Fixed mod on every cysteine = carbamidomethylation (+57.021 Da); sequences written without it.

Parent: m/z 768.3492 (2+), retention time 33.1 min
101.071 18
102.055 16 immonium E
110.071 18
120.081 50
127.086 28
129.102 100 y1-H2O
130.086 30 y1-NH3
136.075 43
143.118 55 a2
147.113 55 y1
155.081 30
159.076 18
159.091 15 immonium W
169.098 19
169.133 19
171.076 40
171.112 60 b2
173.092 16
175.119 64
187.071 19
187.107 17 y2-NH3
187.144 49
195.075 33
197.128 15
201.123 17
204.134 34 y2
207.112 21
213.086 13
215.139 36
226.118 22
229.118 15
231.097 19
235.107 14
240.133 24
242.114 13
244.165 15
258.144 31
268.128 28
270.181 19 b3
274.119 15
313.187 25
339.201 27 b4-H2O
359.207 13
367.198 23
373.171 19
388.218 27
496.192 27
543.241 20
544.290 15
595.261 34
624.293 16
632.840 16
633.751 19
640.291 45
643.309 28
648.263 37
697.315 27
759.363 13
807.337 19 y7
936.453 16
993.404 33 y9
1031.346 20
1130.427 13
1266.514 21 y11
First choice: GIVSWGEGCDRDGK, good, 85%
Backbone bonds with an ion: 6 of 13
Order not fixed by the main ion series: G1-I2, S4-W5, G6-E7, G8-D12

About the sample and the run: The origin of the sample is Homo sapiens. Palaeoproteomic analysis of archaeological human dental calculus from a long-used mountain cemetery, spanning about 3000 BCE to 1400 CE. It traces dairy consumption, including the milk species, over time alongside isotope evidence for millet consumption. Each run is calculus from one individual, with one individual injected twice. The sample: material: dental calculus; extract: EDTA demineralization, FASP tryptic digest. Proteins were subjected to digestion with trypsin. Instrument = Q Exactive HF.